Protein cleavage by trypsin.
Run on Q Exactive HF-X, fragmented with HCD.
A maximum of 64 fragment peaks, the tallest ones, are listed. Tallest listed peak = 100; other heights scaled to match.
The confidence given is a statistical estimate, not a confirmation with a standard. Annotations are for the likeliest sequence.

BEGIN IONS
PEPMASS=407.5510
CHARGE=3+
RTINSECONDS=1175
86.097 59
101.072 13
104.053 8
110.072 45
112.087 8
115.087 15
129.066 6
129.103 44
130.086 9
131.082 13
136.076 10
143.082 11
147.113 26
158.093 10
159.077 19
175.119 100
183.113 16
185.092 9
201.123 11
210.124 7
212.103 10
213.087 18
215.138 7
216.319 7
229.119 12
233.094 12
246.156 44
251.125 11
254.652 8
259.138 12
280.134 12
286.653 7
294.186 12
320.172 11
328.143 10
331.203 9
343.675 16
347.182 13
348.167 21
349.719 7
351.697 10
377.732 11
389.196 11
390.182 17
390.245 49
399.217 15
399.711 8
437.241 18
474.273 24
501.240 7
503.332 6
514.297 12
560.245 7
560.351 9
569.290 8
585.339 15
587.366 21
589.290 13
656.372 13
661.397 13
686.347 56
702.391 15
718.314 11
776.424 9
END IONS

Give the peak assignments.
{"175.119": "y1 +R", "390.245": "y3 +SK", "503.332": "y4 +I", "560.351": "y5 +G", "661.397": "y6 +T", "331.203": "y6(2+)", "776.424": "y7 +D", "437.241": "y8(2+) +P", "348.167": "b3 +[Gln->pyro-Glu]-QVH", "560.245": "b5 +PD", "718.314": "b7 +TG", "158.093": "y1-17", "183.113": "a2", "320.172": "a3", "86.097": "Imm-L/I", "101.072": "Imm-Q", "110.072": "Imm-H", "112.087": "Imm-R-17"}

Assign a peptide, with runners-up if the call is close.
1. [Gln->pyro-Glu]-QVHPDTGISKR, probability 0.99